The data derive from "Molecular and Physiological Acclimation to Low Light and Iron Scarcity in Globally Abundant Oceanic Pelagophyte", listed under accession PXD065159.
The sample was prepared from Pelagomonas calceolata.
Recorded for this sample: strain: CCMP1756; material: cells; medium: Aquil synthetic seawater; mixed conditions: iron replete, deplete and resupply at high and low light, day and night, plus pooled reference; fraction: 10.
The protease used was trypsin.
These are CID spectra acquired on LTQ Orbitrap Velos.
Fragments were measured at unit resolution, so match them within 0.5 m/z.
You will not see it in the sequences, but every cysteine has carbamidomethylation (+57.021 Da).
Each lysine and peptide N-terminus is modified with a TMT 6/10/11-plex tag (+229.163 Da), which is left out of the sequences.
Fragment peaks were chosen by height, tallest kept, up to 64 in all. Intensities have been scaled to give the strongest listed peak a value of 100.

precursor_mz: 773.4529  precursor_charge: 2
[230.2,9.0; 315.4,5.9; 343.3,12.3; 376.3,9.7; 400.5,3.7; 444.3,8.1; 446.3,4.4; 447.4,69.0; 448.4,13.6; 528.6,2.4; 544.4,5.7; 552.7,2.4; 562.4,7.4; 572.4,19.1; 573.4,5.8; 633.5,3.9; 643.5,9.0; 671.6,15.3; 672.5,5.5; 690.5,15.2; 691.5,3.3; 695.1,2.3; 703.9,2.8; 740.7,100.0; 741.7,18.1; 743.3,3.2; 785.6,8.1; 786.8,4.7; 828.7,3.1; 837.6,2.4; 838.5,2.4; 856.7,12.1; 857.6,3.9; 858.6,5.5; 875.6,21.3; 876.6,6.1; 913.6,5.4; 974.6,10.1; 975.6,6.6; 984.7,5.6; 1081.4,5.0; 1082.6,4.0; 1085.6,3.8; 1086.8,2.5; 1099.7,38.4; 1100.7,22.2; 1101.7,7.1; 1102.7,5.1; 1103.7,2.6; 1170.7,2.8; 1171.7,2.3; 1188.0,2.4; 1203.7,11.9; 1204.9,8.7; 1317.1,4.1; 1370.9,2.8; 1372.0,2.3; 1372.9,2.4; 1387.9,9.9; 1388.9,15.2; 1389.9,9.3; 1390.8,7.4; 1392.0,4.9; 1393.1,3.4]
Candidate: LTQVNAGADAK
Probability correct: 0.99
PTMs: only the fixed ones
Chemical formula: C61[13C]8H118N16[15N]2O21
Calculated mass: 1544.8928 Da
Intensity explained: 59%
Bond coverage: 10 of 10
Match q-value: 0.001
Order taken from the database: none
Assigned peaks:
447.4 → y2
1099.7 → b9
1100.7 → b9 isotope
875.6 → y7
572.4 → b3
671.6 → b4
690.5 → y5
448.4 → y2 isotope
343.3 → b1
856.7 → b6
1203.7 → y10
974.6 → y8
376.3 → y1
643.5 → a4
1204.9 → y10 isotope
785.6 → b5
444.3 → b2
562.4 → y3
975.6 → y8 isotope
876.6 → y7 isotope
315.4 → a1
573.4 → b3 isotope
984.7 → b8
858.6 → y7-NH3
913.6 → b7
633.5 → y4
1085.6 → y9-NH3
691.5 → y5 isotope
828.7 → a6
1170.7 → b10
838.5 → b6-H2O
1171.7 → b10 isotope